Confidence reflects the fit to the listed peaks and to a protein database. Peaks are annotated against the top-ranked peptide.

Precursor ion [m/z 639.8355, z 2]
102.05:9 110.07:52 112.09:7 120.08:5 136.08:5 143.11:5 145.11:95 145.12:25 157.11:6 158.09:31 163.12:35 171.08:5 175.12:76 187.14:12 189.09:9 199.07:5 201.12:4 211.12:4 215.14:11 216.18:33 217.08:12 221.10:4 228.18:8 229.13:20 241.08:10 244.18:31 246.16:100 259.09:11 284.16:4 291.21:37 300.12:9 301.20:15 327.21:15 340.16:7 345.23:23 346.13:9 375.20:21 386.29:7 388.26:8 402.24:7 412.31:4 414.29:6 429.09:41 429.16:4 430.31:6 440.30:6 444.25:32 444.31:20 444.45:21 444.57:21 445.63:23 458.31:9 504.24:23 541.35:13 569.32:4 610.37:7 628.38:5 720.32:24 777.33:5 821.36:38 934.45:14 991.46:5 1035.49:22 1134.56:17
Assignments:
y1: 175.12
y2: 246.16
y3: 375.20
y4: 504.24
y6: 720.32
y7: 821.36
y8: 934.45
y9: 1035.49
b1: 244.18
b2: 345.23
b3: 458.31
y1-H2O: 157.11
y1-NH3: 158.09
y2-NH3: 229.13
b2-H2O: 327.21
b3-H2O: 440.30
b4-H2O: 541.35
b5-H2O: 628.38
a1: 216.18
a3: 430.31
int. TS-H2O: 171.08
int. TL-CO: 187.14
int. TS: 189.09
int. SE-H2O: 199.07
int. TL: 215.14
int. SE: 217.08
int. EE-H2O: 241.08
int. EE: 259.09
int. SEE: 346.13
imm(E): 102.05
imm(R-NH3): 112.09
intact tag: 145.11
Call: [iTRAQ4plex]-VTLTSEEEAR
How sure: 0.99
PTMs: an iTRAQ 4-plex tag on the N-terminus | Monoisotopic mass: 1277.6585 Da | Precursor mass error: -1.6 ppm | Bond coverage: 8 of 9 | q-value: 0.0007 | Source protein: L-lactate dehydrogenase A chain (LDHA, P00338) | Location: 306-315 | Organism: Homo sapiens | Neutral mass: 1277.656 Da

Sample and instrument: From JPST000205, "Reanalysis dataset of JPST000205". Organism(s): Homo sapiens. Quantitative proteomics comparing a metastatic clone of the colorectal cancer cell line HCT116 with its non-metastatic parent clone. Samples were iTRAQ 4-plex labelled (metastatic: 116/117. Conditions of this sample: strain: HCT116; material: cells; health: colorectal cancer; itraq mix: metastatic clone (116, 117) vs non-metastatic parent clone (114, 115). The protein sample was treated with trypsin for digestion. The instrument was LTQ Orbitrap Velos.